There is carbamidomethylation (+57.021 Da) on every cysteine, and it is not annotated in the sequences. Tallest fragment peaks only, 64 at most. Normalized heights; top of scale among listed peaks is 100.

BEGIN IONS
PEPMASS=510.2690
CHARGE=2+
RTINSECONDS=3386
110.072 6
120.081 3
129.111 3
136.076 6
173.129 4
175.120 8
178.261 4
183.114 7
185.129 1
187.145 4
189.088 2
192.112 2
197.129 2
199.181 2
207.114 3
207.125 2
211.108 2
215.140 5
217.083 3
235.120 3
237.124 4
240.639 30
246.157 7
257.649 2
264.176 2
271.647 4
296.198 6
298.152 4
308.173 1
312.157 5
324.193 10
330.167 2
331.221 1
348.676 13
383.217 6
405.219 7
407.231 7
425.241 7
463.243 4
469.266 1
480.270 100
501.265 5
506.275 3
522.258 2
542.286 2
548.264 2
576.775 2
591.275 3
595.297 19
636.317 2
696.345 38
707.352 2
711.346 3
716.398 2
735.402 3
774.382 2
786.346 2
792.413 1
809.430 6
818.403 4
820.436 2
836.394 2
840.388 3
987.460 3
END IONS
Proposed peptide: [-17.0265]-QVITDPHAR
Assignment confidence: 99%
Other candidates: none
Calculated mass: 1018.5196 Da
Mass error: +3.8 ppm
Intensity explained: 79%
Measured neutral mass: 1018.523 Da
Order taken from the database: Q1-V2
Annotated peaks: 175.120 y1+; 246.157 y2+; 383.217 y3+; 480.270 y4+; 240.639 y4++; 595.297 y5+; 298.152 y5++; 696.345 y6+; 348.676 y6++; 809.430 y7+; 405.219 y7++; 211.108 b2+; 324.193 b3+; 425.241 b4+; 774.382 b7+; 463.243 y4-NH3+; 407.231 b4-H2O+; 522.258 b5-H2O+; 183.114 a2+; 296.198 a3+; 501.265 p-H2O++; 187.145 int. IT-CO; 189.088 int. TD-CO; 197.129 int. IT-H2O; 207.125 int. PH-CO; 215.140 int. IT; 217.083 int. TD; 235.120 int. PH; 312.157 int. ITD-H2O; 330.167 int. ITD; 110.072 imm. H
Probable second peptide in the scan: HGIPHFENSYATR (3+, m/z 510.25): 308.173 b3+; 542.286 b5+; 711.346 y6+; 818.403 b7+; 840.388 y7+; 987.460 y8+

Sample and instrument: The sample was obtained from Rhizobium etli CFN 42. Experimental condition: strain: CFN42; material: bacteroids from root nodules; setting: symbiosis with Phaseolus vulgaris; time: 18 days post-inoculation. Digest: trypsin. The mass spectrometer used was LTQ, with HCD as the fragmentation method.